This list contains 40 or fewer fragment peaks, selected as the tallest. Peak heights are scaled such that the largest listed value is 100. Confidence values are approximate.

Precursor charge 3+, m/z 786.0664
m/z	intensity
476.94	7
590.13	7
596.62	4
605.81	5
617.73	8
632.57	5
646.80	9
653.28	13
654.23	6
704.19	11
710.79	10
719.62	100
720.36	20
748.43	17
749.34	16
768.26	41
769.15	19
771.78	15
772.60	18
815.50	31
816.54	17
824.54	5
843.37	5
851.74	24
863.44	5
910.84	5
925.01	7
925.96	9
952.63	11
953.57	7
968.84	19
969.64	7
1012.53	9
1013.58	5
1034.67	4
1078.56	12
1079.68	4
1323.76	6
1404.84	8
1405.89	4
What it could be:
- LSGYSFSAHNNIIHPSAQLGSR	50%
- LSGYSFSAHNNIIHPSAQIGSR	50%
The I/L forms fit the peaks equally well.
Precursor neutral mass: 2355.177 Da
Fragment assignments (first sequence): y8 (815.50); y9 (952.63); y9++ (476.94); y13++ (704.19); y14++ (772.60); y16++ (851.74); y17++ (925.01); y18++ (968.84); y20++ (1078.56); y20+++ (719.62); y21+++ (748.43); b13 (1404.84); b14++ (771.78); b16++ (863.44); b12++ or y12++ (646.80); y8 isotope (816.54); y9 isotope (953.57); b13 isotope (1405.89)

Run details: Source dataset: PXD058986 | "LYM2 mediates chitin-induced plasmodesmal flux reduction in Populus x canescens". Species sampled: Populus tremula x Populus alba. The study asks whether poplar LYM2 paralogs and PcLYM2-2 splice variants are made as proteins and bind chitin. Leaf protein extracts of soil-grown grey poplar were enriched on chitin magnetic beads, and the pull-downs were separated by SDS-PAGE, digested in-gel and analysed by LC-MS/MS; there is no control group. Recorded for this sample: strain: INRA 717-1B4; material: leaf; extract: chitin bead affinity pull-down, SDS-PAGE gel slice in-gel tryptic digest. The enzyme used for digestion was trypsin. Spectra were acquired on LTQ Orbitrap Velos. Low-resolution MS/MS; allow 0.5 m/z on fragment masses.